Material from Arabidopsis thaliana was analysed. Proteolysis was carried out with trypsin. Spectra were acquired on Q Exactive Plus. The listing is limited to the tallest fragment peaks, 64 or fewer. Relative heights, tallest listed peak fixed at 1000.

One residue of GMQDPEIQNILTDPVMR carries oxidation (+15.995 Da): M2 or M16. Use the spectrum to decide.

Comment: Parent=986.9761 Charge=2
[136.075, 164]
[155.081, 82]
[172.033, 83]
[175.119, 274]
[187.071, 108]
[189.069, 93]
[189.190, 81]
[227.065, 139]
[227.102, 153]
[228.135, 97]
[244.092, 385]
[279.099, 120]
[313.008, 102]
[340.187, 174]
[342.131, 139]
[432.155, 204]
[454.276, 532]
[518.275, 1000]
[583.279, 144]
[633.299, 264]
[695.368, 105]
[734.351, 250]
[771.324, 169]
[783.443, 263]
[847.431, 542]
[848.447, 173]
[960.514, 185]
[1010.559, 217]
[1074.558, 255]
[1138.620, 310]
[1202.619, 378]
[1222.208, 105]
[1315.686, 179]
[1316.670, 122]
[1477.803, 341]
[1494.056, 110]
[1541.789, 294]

It sits on M16: GMQDPEIQNILTDPVM(+15.99)R. Supporting ion data: y4 at 518.275, y7 at 847.431 and y10 at 1202.619. Fit: M16, not M2.

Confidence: 99%
Marked peaks: y1 175.119, y4 518.275, y5 633.299, y6 734.351, y7 847.431, y8 960.514, y9 1074.558, y10 1202.619, y11 1315.686, y13 1541.789, b2 189.069, b4 432.155, b7 771.324, y4-CH4SO 454.276, y9-CH4SO 1010.559, y10-CH4SO 1138.620, y13-CH4SO 1477.803, int(PE) 227.102, int(NI) 228.135, int(QD) 244.092, int(PEI) 340.187, int(DPE) 342.131, int(PEIQNI) 695.368